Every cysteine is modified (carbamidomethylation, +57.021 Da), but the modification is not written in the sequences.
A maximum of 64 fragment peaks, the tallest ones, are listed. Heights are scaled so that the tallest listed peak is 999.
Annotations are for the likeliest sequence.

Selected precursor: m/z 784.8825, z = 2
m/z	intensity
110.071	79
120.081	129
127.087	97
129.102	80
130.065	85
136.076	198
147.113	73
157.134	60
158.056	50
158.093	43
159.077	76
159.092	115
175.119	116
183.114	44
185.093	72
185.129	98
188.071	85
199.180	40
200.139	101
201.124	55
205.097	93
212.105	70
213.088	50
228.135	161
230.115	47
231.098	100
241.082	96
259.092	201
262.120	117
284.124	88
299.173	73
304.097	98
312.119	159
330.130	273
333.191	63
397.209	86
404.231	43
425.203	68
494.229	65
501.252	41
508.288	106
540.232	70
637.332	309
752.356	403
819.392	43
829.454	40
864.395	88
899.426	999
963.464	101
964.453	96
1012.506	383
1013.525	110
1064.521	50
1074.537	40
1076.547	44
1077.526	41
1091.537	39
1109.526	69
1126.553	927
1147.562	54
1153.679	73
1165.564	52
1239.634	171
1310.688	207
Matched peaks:
ion	m/z
imm F	120.08
imm Y	136.08
internal-AL-CO	157.13
y1-NH3	158.09
y1	175.12
internal-AL	185.13
internal-LN-CO	200.14
internal-LN	228.14
a2	231.10
b2-H2O	241.08
b2	259.09
internal-ALN	299.17
b3-H2O	312.12
b3	330.13
b4-H2O	425.20
y4	508.29
b5-NH3	540.23
y5	637.33
y6	752.36
y7	899.43
y8	1012.51
y9-NH3	1109.53
y9	1126.55
y10	1239.63
Sequence: EEALNLFDEGYIR
Assignment confidence: high, 99%
Mods: none | Monoisotopic mass: 1567.7518 Da | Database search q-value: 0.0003 | Observed mass: 1567.750 Da

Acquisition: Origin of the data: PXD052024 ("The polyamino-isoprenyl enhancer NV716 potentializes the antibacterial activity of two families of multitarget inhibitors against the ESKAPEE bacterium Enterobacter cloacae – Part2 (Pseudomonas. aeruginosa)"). Species of origin: Pseudomonas aeruginosa BWHPSA046. Conditions of this sample: strain: PAO1; material: total cell lysate; extract: streptavidin enrichment of desthiobiotin-clicked proteins. Proteins were cut into peptides with trypsin. Recorded on Q Exactive Plus. Where isotope peaks gave a fragment's charge, it was converted to its singly charged m/z.